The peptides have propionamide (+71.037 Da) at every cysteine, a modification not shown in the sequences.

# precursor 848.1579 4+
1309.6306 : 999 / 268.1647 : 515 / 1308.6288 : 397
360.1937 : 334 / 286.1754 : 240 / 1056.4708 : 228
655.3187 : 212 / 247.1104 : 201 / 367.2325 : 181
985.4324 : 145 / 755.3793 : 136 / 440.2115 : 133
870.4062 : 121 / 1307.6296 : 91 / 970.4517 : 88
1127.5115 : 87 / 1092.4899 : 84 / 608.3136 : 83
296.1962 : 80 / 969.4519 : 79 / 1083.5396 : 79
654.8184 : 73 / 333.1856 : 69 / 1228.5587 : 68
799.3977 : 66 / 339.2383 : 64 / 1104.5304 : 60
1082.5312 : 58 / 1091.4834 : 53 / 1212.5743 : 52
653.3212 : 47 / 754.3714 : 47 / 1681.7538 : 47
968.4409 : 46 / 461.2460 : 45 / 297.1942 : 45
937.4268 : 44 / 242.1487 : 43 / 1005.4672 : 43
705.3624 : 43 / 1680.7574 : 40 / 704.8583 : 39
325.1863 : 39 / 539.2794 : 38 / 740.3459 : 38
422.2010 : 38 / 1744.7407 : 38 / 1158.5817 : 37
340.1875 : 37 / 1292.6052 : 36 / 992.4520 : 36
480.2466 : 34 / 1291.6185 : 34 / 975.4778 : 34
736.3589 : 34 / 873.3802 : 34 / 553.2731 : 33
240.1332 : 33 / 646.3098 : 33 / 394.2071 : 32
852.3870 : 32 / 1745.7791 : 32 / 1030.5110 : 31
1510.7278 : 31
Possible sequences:
#1 M(+15.99)VIPGGIDVNTYLQKPSQGM(+15.99)TAADDFFQGTR (confidence 90%)
Modifications: oxidation on M1 and oxidation on M20; Elemental formula: C147H229N39O49S2; Mass error: -1.3 ppm; Matched intensity: 44%; Cleavages seen: 13 of 30; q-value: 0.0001; Protein: Dihydropyrimidinase-related protein 1 (CRMP1, Q14194); Taxon: Homo sapiens; Precursor neutral mass: 3388.602 Da
Marked peaks: 333.1856 = y3 | 461.2460 = y4 | 608.3136 = y5 | 755.3793 = y6 | 870.4062 = y7 | 985.4324 = y8 | 1056.4708 = y9 | 1127.5115 = y10 | 1228.5587 = y11 | 1744.7407 = y16 | 247.1104 = b2 | 360.1937 = b3 | 799.3977 = b8 | 1680.7574 = y16-64 | 992.4520 = y18-17^2 | 296.1962 = b3-64 | 553.2731 = b6-18 | 242.1487 = internal LQ | 268.1647 = internal IPG | 325.1863 = internal IPGG | 367.2325 = internal VIPG | 440.2115 = internal PGGID | 539.2794 = internal PGGIDV | 1681.7538 = y16-64 13C

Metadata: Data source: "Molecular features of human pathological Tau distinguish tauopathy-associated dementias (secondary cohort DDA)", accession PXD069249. The sample originates from Homo sapiens. Conditions of this sample: material: brain tissue, Brodmann area 39; extract: sarkosyl-insoluble fraction; clinical group: progressive supranuclear palsy. Proteins were proteolysed with trypsin. For these measurements the instrument was Q Exactive HF and fragmentation was done by HCD.